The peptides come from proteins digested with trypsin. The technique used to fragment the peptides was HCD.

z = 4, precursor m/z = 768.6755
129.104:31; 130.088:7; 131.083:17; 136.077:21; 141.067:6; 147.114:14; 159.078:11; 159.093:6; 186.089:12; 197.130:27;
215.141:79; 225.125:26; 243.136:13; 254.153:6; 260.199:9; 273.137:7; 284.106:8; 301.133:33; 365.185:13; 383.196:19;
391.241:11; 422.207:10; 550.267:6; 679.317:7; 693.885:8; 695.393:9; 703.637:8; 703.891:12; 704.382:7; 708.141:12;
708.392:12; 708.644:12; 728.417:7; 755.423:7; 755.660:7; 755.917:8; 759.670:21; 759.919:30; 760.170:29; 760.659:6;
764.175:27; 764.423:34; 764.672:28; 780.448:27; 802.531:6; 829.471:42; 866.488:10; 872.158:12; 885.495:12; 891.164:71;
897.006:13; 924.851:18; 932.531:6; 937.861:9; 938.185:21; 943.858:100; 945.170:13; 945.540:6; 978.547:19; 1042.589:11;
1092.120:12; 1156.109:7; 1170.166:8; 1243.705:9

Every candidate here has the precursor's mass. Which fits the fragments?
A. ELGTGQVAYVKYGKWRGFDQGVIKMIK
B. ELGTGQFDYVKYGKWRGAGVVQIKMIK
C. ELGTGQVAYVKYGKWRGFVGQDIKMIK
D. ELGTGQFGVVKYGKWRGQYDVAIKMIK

D (ELGTGQFGVVKYGKWRGQYDVAIKMIK).

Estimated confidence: 0.99
Identified fragments: y1-H2O 129.10, y1-NH3 130.09, int GT-CO 131.08, imm Y 136.08, int GT-H2O 141.07, y1 147.11, int GT 159.08, imm W 159.09, int GQ 186.09, a2 215.14, b2-H2O 225.13, b2 243.14, y2 260.20, b4-H2O 383.20, y3 391.24, y24++++ 693.89, y17+++ 695.39, y25++++ 708.14, y25++++ isotope 708.39, y25++++ 2nd isotope 708.64, y18+++ 728.42, prec-H2O++++ 764.18, prec-NH3++++ 764.42, prec-NH3++++ isotope 764.67, y20+++ 780.45, y7 802.53, y21+++ 829.47, y22+++ 872.16, y23+++ 891.16, y15++ 897.01, y24+++ 924.85, y25+++ 943.86, y16++ 978.55, y17++ 1042.59, y18++ 1092.12, y20++ 1170.17, y21++ 1243.71